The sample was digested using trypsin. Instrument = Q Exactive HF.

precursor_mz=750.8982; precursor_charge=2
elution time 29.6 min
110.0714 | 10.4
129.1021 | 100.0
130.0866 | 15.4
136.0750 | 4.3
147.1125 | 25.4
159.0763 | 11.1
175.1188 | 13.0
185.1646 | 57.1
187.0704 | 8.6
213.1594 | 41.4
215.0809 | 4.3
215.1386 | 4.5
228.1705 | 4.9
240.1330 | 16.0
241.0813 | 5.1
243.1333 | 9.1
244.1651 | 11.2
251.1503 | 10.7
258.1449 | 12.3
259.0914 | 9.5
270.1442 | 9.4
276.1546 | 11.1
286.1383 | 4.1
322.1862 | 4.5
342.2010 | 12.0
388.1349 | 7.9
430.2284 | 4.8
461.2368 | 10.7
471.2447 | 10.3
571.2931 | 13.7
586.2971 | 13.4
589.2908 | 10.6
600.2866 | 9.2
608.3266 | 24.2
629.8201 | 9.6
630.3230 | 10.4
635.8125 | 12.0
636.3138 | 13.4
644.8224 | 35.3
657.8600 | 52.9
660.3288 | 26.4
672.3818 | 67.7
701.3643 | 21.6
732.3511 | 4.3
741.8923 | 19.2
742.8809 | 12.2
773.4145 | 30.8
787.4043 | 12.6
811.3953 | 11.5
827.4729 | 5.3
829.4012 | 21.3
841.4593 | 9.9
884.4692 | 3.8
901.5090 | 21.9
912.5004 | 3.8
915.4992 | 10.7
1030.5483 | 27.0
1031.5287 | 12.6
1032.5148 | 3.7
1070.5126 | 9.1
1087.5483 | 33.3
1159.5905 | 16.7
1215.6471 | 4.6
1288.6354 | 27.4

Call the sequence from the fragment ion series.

Given a precursor m/z of 750.8982 and a charge of 2+, the neutral mass equals 1499.782 Da.

Series: y; read from: C-terminus; start: water plus a proton (19.018):
y1 147.1125: +128.0947 = K
y2 276.1546: +129.0421 = E
y4 461.2368: +185.0822 = a gap that could be A + N, or G + Q
y5 589.2908: +128.0540 = Q
y6 660.3288: +71.0380 = A
y7 773.4145: +113.0857 = L/I
y8 901.5090: +128.0945 = K
y9 1030.5483: +129.0393 = E
y10 1159.5905: +129.0422 = E
y11 1288.6354: +129.0449 = E
End of the y ladder to MH+: 212.15 = a gap that could be L/I + V

b series (read from the N-terminus; start 1.007, a proton):
b2 213.1594: +212.1521 = a gap that could be L/I + V
b3 342.2010: +129.0416 = E
b4 471.2447: +129.0437 = E
b5 600.2866: +129.0419 = E
b7 841.4593: +241.1727 = a gap that could be K + L/I
b8 912.5004: +71.0411 = A

These steps get as far as <212.1521>EEEKLAQ<185.0822>EK, leaving the gaps open. L stands for leucine or isoleucine, which have the same mass.

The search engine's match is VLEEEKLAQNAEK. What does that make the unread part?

VL accounts for the 212.1521 gap (calc. 212.152).
NA accounts for the 185.0822 gap (calc. 185.080).
Total: 1499.783 Da calculated, 1499.782 Da from the precursor.

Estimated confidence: 99%
Interpreted peaks: y1-H2O (129.1021) | y1-NH3 (130.0866) | y1 (147.1125) | a2 (185.1646) | b2 (213.1594) | int. LE-CO (215.1386) | int. EE-H2O (241.0813) | int. LE (243.1333) | y2-H2O (258.1449) | int. EE (259.0914) | y2 (276.1546) | b3 (342.2010) | int. EEE (388.1349) | y4 (461.2368) | b4 (471.2447) | y5 (589.2908) | b5 (600.2866) | y11-H2O^2 (635.8125) | y11-NH3^2 (636.3138) | y11^2 (644.8224) | y6 (660.3288) | y12^2 (701.3643) | precursor-H2O^2 (741.8923) | y7 (773.4145) | b7 (841.4593) | y8 (901.5090) | b8 (912.5004) | y9 (1030.5483) | y10 (1159.5905) | y11 (1288.6354)
Looks chimeric with: ADVKGDKDPTLWR (2+, m/z 750.89): y1 (175.1188) | b2 (187.0704) | b3 (286.1383) | y5 (672.3818) | y6 (787.4043) | b8 (829.4012) | y7 (915.4992) | y9 (1087.5483) | y10 (1215.6471)